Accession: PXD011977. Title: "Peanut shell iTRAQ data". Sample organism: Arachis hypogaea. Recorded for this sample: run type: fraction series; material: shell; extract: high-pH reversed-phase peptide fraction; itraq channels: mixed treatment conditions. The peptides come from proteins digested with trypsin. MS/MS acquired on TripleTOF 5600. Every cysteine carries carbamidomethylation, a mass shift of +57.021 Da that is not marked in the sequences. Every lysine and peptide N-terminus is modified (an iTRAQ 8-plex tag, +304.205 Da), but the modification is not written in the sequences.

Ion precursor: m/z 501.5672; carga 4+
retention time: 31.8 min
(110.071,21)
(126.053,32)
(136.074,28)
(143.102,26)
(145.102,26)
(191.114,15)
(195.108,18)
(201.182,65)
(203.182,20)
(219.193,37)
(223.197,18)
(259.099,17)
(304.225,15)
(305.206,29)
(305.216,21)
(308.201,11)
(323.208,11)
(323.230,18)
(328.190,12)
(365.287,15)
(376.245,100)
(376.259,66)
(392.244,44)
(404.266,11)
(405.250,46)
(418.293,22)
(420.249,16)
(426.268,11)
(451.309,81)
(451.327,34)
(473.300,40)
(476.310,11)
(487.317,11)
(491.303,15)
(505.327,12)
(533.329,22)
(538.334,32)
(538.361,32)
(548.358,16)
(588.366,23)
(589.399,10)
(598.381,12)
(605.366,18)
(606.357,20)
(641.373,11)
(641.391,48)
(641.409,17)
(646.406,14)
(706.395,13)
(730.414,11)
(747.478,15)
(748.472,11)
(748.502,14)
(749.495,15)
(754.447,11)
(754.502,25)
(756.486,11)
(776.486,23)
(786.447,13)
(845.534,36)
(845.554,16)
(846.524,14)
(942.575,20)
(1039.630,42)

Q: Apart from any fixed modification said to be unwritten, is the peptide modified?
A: No, there is none to report.

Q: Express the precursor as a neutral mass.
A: Computed: 2002.240 Da. Method: (m/z − 1.00728) × 4.

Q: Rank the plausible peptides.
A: APPAIPLPPPPLSK
Conf.: 0.99
Alternative assignments: none

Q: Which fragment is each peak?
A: b1 376.245 | y1 451.309 | b2 473.300 | b4 641.391 | y4 748.502 | y5 845.534 | y6 942.575 | y7 1039.630

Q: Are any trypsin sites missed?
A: There are none.